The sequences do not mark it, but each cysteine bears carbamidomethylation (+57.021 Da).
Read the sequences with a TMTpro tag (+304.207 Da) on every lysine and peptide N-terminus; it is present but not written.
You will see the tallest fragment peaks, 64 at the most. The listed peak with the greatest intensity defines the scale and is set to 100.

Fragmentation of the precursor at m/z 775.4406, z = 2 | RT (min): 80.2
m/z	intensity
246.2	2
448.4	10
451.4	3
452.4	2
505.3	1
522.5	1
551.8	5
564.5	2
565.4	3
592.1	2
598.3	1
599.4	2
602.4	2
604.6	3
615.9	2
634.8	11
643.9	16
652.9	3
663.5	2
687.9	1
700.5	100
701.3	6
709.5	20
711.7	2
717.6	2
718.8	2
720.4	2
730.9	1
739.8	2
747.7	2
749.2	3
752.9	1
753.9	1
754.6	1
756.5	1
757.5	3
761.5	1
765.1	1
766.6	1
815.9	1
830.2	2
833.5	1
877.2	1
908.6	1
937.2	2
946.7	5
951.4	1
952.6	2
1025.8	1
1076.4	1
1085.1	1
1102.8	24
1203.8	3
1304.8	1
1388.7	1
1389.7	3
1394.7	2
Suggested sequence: GETQILGVTTLN
Match probability: 0.99
Matched intensity: 53% | Bonds covered: 3 of 11 | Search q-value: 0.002 | Protein match: Polyribonucleotide nucleotidyltransferase (pnp, A0A5P2DPI5) | Protein positions: 370-381 | Protein's organism: Streptomyces venezuelae | Termini: one end was not made by the enzyme | Residues the ladder does not order: G1-L6, G7-V8, T10-N12
Explained peaks: {"y4": 448.4, "a3": 564.5, "y6": 604.6, "y7-NH3": 700.5, "b6": 946.7, "b8": 1102.8, "b9": 1203.8}

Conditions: Sample source (organism): Streptomyces venezuelae. Sample conditions: strain: NRRL B-65442; material: mycelium from agar colonies; time: 5 days; mixed channels: wild type and mtrA deletion, each on MYM agar and R2YE agar; genome: NZ_CP018074.1. The protease here was trypsin. Instrument: Orbitrap Eclipse; fragmentation: CID. Fragment m/z values are accurate only to about 0.5.